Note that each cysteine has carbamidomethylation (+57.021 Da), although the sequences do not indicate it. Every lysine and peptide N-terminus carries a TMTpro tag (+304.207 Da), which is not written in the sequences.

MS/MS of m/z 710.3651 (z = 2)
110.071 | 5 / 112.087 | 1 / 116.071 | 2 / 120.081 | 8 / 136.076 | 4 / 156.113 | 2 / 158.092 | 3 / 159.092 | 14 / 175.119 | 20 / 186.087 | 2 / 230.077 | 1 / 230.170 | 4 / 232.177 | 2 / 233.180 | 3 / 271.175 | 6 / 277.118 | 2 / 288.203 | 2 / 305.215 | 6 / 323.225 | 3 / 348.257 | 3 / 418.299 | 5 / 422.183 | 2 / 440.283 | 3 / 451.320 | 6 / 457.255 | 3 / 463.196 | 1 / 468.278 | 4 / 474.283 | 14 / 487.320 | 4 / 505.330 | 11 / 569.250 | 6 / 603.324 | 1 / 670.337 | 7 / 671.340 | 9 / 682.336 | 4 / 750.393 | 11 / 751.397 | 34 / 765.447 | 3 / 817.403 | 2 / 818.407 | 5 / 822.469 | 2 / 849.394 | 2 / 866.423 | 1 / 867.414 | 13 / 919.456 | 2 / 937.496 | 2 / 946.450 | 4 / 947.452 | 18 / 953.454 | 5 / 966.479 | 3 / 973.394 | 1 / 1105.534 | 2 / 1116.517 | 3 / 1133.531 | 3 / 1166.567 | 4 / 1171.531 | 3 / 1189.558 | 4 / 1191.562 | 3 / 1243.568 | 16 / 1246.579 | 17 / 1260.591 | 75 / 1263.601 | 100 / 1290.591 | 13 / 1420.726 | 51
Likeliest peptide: YSDFEWLR
Chance of being right: 0.99
Modified residues: only the fixed ones; Chemical formula: C61[13C]7H95N13[15N]2O18; Error: +0.1 ppm; Cleavages seen: 6 of 7; From protein: Sorting nexin-3 (Snx3, Q5U211); Residues: 71-78; Taxon: Rattus norvegicus
Interpreted peaks: R-NH3 immonium 112.087; F immonium 120.081; Y immonium 136.076; y1-NH3+ 158.092; W immonium 159.092; y1+ 175.119; y2-NH3+ 271.175; y2+ 288.203; intact tag 305.215; a1+ 440.283; y3-NH3+ 457.255; b1+ 468.278; y3+ 474.283; y4+ 603.324; b3+ 670.337; y5+ 750.393; b4+ 817.403; b5+ 946.450

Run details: The sample was sourced from Rattus norvegicus. The sample: material: hippocampus; time: aged (70 weeks old at start); tmt mix: ethanol gavage and water gavage rats; fraction: 3. Protease used: trypsin. Data acquired on Q Exactive HF.